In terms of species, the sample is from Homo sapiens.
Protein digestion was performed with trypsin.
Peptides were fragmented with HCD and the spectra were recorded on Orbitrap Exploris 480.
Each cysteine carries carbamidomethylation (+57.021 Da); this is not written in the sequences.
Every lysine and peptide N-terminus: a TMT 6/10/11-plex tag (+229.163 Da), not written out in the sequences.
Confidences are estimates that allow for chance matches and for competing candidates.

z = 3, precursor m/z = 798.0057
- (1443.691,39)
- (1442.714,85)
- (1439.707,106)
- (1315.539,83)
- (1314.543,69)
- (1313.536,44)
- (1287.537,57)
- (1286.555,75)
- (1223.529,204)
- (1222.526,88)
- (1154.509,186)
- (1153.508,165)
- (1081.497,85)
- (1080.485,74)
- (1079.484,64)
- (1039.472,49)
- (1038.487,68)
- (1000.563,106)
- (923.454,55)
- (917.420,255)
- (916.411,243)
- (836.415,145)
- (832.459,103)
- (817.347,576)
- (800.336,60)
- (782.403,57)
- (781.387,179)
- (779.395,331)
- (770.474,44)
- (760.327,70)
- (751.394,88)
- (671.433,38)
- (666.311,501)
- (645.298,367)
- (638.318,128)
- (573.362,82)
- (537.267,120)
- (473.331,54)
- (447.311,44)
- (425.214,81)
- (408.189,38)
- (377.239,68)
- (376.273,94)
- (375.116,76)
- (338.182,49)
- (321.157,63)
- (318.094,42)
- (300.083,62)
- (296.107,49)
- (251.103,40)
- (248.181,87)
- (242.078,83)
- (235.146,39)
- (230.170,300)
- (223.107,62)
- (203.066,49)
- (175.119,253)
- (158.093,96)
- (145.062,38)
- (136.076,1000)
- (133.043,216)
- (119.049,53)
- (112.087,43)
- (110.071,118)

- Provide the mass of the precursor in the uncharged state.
  Multiplying (m/z − 1.00728) by 3 gives a neutral mass of 2390.995 Da.

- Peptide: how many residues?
  18 amino acid residues.

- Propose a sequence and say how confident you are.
  1. FCEIGSDDCYVGDGYSYR	99%

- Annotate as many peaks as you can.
  m/z 112.087: R-NH3 immonium
m/z 133.043: C(cam) immonium
m/z 136.076: Y immonium
m/z 145.062: GS internal
m/z 158.093: y1-NH3
m/z 175.119: y1
m/z 203.066: SD internal
m/z 223.107: YS-CO internal
m/z 230.170: whole tag
m/z 251.103: YS internal
m/z 300.083: SDD-H2O internal
m/z 318.094: SDD internal
m/z 321.157: y2-NH3
m/z 338.182: y2
m/z 375.116: GSDD internal
m/z 377.239: b1
m/z 408.189: y3-NH3
m/z 425.214: y3
m/z 537.267: b2
m/z 638.318: a3
m/z 645.298: y5
m/z 666.311: b3
m/z 760.327: y6
m/z 779.395: b4
m/z 817.347: y7
m/z 836.415: b5
m/z 916.411: y8
m/z 917.420: y8 13C
m/z 923.454: b6
m/z 1079.484: y9
m/z 1080.485: y9 13C
m/z 1081.497: y9 13C2
m/z 1153.508: b8
m/z 1154.509: b8 13C
m/z 1313.536: b9
m/z 1314.543: b9 13C
m/z 1315.539: b9 13C2